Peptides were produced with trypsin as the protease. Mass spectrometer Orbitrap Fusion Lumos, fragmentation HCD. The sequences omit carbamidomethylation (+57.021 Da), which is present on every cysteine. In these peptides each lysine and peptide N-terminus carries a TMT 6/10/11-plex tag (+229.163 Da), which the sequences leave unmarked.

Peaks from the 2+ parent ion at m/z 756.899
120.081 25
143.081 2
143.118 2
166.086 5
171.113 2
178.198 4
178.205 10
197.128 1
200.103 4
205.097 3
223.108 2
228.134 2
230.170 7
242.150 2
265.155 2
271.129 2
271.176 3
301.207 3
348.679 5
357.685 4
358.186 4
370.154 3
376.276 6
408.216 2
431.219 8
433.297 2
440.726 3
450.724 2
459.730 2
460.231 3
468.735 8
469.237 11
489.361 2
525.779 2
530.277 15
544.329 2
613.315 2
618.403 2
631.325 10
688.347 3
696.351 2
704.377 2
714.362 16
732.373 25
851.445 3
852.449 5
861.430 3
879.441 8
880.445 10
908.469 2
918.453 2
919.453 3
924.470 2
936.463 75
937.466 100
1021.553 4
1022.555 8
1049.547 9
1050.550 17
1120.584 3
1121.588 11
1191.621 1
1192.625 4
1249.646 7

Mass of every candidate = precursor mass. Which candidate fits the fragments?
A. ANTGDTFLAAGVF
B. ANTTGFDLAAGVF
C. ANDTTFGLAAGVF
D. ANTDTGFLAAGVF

Option C, ANDTTFGLAAGVF.

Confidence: 0.99
Annotation:
b(7) 936.463
b(5) 732.373
imm F 120.081
b(5)-H2O 714.362
b(3) 530.277
b(4) 631.325
b(8) 1049.547
b(6) 879.441
tag ion 230.170
y(1) 166.086
a(8) 1021.553
int AAG 200.103
b(1) 301.207
b(9) 1120.584
b(6)-H2O 861.430
a(6) 851.445
int FG 205.097
b(4)-H2O 613.315
int GL-CO 143.118
b(7)-H2O 918.453
y(2) 265.155
int GL 171.113
int AA 143.081
a(5) 704.377
int AGV 228.134
int GLA 242.150
a(7) 908.469
b(10) 1191.621